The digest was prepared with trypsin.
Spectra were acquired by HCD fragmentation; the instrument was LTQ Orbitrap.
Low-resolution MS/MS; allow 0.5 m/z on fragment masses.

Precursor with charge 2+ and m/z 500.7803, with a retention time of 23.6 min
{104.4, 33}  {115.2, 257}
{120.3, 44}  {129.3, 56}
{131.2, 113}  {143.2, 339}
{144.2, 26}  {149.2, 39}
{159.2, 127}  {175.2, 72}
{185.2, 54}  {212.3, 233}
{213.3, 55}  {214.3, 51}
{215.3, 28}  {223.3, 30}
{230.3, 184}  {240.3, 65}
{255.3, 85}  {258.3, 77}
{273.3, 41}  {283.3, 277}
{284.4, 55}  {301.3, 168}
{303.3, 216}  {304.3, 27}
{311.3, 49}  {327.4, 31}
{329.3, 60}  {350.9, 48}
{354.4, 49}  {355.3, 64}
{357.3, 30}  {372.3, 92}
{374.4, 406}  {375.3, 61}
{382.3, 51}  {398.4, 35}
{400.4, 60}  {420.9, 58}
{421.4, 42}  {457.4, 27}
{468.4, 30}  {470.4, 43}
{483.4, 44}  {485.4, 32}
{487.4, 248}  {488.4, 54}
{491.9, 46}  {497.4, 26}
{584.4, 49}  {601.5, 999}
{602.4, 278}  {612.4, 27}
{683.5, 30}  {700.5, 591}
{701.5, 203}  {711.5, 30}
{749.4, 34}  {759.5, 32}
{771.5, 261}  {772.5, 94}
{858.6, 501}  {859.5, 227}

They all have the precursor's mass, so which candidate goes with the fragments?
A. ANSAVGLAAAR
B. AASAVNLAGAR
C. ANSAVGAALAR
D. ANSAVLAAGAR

B fits best. Count of matched b and y ions: 3 for A, 13 for B, 3 for C and 6 for D.

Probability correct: 0.99
Labelled peaks: 115.2: a2, 143.2: b2, 175.2: y1, 212.3: b3-H2O, 230.3: b3, 273.3: a4, 283.3: b4-H2O, 301.3: b4 or y6++, 303.3: y3, 357.3: y4-NH3, 372.3: a5, 374.4: y4, 375.3: y4 13C, 382.3: b5-H2O, 400.4: b5, 470.4: y5-NH3, 487.4: y5, 488.4: y5 13C, 497.4: b6-NH3, 584.4: y6-NH3, 601.5: y6, 602.4: y6 13C, 683.5: y7-NH3, 700.5: y7, 701.5: y7 13C, 771.5: y8, 772.5: y8 13C, 858.6: y9, 859.5: y9 13C